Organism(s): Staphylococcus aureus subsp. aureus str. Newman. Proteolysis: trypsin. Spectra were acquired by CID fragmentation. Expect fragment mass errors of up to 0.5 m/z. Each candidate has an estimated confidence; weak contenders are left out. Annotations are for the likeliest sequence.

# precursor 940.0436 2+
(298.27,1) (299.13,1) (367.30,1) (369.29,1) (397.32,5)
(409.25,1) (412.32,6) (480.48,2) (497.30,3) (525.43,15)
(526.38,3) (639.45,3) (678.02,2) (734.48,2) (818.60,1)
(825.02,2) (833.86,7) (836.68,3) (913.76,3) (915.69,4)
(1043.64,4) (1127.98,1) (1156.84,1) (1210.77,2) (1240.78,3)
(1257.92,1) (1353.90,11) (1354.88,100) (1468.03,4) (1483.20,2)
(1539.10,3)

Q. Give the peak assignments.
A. 397.32: y4+, 526.38: y5+, 639.45: y6+, 915.69: y8+, 1043.64: y9+, 1354.88: y12+, 1468.03: y13+, 1539.10: y14+, 412.32: b4+, 525.43: b5+, 836.68: b8+, 1353.90: b12+, 825.02: y15-H2O++, 818.60: b8-H2O+, 497.30: a5+

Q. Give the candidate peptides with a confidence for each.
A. IVQALPTIQYIIEQGGK[Label:13C(6)15N(2)]
Confidence in the match: almost certain, 99%

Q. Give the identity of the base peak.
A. The ion y12+ accounts for m/z 1354.88: the last 12 residues (PTIQYIIEQGGK), charge 1+.

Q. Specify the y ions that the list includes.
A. y4, y5, y6, y8, y9, y12, y13 and y14.

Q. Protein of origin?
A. Phosphoglycerate kinase (pgk, A6QF82), residues 37 to 53.

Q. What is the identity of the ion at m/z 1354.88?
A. The ion observed at m/z 1354.88 is y12+. It represents the last 12 residues (PTIQYIIEQGGK), charge 1+.